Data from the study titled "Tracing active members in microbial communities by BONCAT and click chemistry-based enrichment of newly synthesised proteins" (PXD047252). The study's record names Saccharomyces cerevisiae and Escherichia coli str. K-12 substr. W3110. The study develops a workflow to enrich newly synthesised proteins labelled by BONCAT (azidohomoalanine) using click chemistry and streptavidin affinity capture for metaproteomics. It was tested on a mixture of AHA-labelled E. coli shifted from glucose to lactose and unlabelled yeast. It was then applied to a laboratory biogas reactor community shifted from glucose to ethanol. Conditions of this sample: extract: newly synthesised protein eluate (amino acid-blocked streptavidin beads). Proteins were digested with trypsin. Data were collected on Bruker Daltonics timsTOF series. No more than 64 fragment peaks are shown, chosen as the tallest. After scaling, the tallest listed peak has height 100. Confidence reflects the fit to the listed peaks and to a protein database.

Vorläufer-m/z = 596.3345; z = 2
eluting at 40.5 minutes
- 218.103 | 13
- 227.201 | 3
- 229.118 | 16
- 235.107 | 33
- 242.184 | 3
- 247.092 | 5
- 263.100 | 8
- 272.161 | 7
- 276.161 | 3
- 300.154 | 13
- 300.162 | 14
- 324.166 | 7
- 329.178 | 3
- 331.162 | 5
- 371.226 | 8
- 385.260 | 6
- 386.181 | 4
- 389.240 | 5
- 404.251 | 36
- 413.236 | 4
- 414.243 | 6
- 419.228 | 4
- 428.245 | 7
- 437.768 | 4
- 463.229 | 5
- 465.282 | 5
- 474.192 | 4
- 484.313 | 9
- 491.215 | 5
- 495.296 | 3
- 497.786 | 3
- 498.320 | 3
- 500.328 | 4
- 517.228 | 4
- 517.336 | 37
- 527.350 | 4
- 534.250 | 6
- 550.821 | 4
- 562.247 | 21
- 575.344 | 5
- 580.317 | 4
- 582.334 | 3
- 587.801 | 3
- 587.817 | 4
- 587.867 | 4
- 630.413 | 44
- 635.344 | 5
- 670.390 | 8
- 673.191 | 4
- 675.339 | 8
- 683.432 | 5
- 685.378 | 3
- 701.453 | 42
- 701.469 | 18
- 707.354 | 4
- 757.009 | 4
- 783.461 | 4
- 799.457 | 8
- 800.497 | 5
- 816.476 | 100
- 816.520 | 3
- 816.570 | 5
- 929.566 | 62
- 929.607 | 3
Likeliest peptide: N(deam)FIDAIIKEK
P(correct): 0.95
Formula: C55H90N12O17 | Calculated monoisotopic mass: 1190.6547 Da | Error: -0.2 ppm | Organism: Escherichia coli | Observed mass: 1190.654 Da | Residues the ladder does not order: N1-F2, E9-K10
Matched peaks: int. ID at 229.118; a2 at 235.107; int. IK at 242.184; b2 at 263.100; y2 at 276.161; int. IDA at 300.154; int. IKE at 371.226; y3 at 404.251; int. IDAI at 413.236; y8^2 at 465.282; b4-NH3 at 474.192; int. IIKE at 484.313; b4 at 491.215; y4 at 517.336; b5 at 562.247; parent-NH3^2 at 587.817; y5 at 630.413; b6 at 675.339; y6-H2O at 683.432; y6 at 701.453; y7-NH3 at 799.457; y7 at 816.476; y8 at 929.566